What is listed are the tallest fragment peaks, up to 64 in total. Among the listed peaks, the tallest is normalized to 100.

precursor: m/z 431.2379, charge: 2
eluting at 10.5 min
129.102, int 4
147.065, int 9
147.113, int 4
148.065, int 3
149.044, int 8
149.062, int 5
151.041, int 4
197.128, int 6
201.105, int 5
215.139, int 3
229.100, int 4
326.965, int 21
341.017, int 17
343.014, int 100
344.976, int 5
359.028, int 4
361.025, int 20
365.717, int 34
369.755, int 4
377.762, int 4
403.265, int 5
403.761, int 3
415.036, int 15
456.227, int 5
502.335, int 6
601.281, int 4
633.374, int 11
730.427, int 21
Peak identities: 147.113 [y1+ +K], 403.265 [y3+ +QK], 502.335 [y4+ +V], 633.374 [y5+ +M], 730.427 [y6+ +P], 365.717 [y6++], 229.100 [b2+ +MP], 129.102 [y1-H2O+], 201.105 [a2+], 456.227 [PMVQ internal]
Ranked matches:
#1 MPMVQKK 99%
PTMs: none
Elemental formula: C37H68N10O9S2
Theoretical neutral mass: 860.4612 Da
Precursor error: +0.0 ppm
Backbone bonds with an ion: 5 of 6
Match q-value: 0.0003
Source protein: Chaperone protein DnaK (dnaK, P0A6Z0)
Organism: Escherichia coli
Observed mass: 860.461 Da
Residues the ladder does not order: Q5-K6

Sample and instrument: Sample source (organism): Escherichia coli. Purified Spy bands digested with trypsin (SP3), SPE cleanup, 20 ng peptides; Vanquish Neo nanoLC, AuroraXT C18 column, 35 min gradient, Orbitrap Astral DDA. The digest was prepared with trypsin. Acquisition was done on Orbitrap Astral.